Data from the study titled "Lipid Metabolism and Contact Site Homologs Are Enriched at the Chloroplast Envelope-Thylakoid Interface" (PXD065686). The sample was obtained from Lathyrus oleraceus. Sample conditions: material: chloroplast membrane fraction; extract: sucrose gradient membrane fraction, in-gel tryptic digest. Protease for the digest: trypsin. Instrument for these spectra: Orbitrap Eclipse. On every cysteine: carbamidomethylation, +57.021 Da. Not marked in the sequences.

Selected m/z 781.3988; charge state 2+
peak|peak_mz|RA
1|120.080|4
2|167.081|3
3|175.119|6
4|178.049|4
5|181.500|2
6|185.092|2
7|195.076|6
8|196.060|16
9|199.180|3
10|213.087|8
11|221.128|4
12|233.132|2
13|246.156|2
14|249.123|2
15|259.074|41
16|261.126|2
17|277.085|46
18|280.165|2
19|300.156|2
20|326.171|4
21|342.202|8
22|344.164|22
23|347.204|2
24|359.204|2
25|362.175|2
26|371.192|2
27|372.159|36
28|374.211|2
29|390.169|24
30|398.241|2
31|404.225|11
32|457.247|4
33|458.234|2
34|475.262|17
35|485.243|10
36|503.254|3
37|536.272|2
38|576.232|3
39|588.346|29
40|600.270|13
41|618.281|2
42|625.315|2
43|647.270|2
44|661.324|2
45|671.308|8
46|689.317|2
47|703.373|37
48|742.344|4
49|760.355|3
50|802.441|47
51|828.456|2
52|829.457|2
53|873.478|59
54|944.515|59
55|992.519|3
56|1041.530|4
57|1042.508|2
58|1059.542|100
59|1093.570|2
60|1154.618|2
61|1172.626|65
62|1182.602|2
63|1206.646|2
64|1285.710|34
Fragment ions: y1 = 175.119, b2-CH4SO = 213.087, internal M[Oxidation]I-CO = 233.132, y2 = 246.156, b2-H2O = 259.074, internal M[Oxidation]I = 261.126, b2 = 277.085, internal LDA = 300.156, b3-CH4SO = 326.171, internal ILD = 342.202, y3 = 347.204, a3 = 362.175, internal LDAA = 371.192, b3-H2O = 372.159, internal M[Oxidation]IL = 374.211, b3 = 390.169, y4 = 404.225, y5-H2O = 457.247, y5-NH3 = 458.234, y5 = 475.262, b4-H2O = 485.243, b4 = 503.254, y6 = 588.346, b5-H2O = 600.270, b5 = 618.281, b6-CH4SO = 625.315, a6 = 661.324, b6-H2O = 671.308, b6 = 689.317, y7 = 703.373, b7-H2O = 742.344, b7 = 760.355, y8 = 802.441, y9 = 873.478, y10 = 944.515, y11-H2O = 1041.530, y11-NH3 = 1042.508, y11 = 1059.542, y12-H2O = 1154.618, y12 = 1172.626, y13 = 1285.710
Potential peptides:
#1 EM[Oxidation]ILDAAVDIAGTAR | 99%
Modifications: oxidation on M2
Chemical formula: C65H112N18O24S
Explained intensity: 88%
Cleavages seen: 13 of 14
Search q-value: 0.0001
Protein: Water stress and hypersensitive response domain-containing protein (KIW84_074402, A0A9D5A0G8)
Neutral mass: 1560.783 Da
Stretches of unproven order: E1-M2